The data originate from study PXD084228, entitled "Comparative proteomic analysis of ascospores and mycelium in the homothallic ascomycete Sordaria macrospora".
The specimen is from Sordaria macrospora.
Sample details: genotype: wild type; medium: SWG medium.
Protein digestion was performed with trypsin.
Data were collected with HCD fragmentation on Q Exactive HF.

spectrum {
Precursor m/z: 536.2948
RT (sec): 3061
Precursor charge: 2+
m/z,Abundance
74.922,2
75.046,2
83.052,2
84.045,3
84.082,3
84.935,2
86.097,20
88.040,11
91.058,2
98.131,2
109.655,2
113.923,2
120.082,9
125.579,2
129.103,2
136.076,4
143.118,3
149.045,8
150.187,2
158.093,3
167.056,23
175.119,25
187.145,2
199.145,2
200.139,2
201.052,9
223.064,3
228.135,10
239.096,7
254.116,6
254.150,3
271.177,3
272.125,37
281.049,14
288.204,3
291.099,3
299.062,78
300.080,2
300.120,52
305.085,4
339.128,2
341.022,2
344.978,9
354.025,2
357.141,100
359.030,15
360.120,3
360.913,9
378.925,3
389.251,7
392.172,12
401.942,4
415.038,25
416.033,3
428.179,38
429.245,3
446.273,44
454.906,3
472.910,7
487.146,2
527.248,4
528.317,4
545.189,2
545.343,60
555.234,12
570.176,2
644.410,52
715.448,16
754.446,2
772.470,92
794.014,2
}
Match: [Formyl]-GDVGAVVGTIR
How sure: 90%
Modifications: formylation on the N-terminus; Elemental formula: C45H78N14O16; Error: +2.8 ppm; Cleavages seen: 9 of 10; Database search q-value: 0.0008; Species: Sordaria macrospora
Fragment ions: {"86.097": "immonium L/I", "88.040": "immonium D", "158.093": "y1-NH3", "175.119": "y1", "199.145": "int VV", "201.052": "b2", "228.135": "int VGA", "271.177": "y2-NH3", "272.125": "a3", "288.204": "y2", "300.120": "b3", "339.128": "b4-H2O", "357.141": "b4", "389.251": "y3", "428.179": "b5", "429.245": "y4-NH3", "446.273": "y4", "527.248": "b6", "528.317": "y5-NH3", "545.343": "y5", "644.410": "y6", "715.448": "y7", "772.470": "y8"}